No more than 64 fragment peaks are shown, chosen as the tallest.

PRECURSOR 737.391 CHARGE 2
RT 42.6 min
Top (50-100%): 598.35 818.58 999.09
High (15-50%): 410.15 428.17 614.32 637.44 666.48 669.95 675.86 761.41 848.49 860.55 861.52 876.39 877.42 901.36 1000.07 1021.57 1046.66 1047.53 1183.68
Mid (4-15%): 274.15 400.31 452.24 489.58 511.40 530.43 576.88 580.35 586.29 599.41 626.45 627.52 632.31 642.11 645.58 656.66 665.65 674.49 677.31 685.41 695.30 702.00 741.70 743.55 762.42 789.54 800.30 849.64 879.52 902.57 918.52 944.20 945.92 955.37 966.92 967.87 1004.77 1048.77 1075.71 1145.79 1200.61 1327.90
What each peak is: 598.35 is y5, 761.41 is y6 +Y, 860.55 is y7 +V, 1046.66 is y8 +W, 1145.79 is y9 +V, 637.44 is y10^2 +K, 428.17 is b4, 614.32 is b5 +W, 876.39 is b7 +VY, 580.35 is y5-H2O, 743.55 is y6-H2O, 410.15 is b4-H2O, 955.37 is b8-H2O, 400.31 is a4, 586.29 is a5, 695.30 is b6-H2O or y11^2, 599.41 is y5+i, 762.42 is y6+i, 877.42 is b7+i, 1047.53 is y8+i
Candidate peptides: {"(+27.99)-GDKVWVYPPEKK": "fairly high"}
Modified residues: formylation on the N-terminus | Calculated mass: 1472.7664 Da | Cleavages seen: 6 of 11 | From protein: Hemopexin (HPX, P02790) | Location: 113-124 | Taxon: Homo sapiens | Stretches of unproven order: G1-D2, P8-K12

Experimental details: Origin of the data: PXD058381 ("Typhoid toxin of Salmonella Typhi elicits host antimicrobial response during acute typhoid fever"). The biological source of the sample is Homo sapiens. Recorded for this sample: material: blood plasma, immunodepleted of 14 abundant proteins. Enzymatic digestion was performed using trypsin. Acquisition details: instrument LTQ Orbitrap Elite, fragmentation CID. Expect fragment mass errors of up to 0.5 m/z.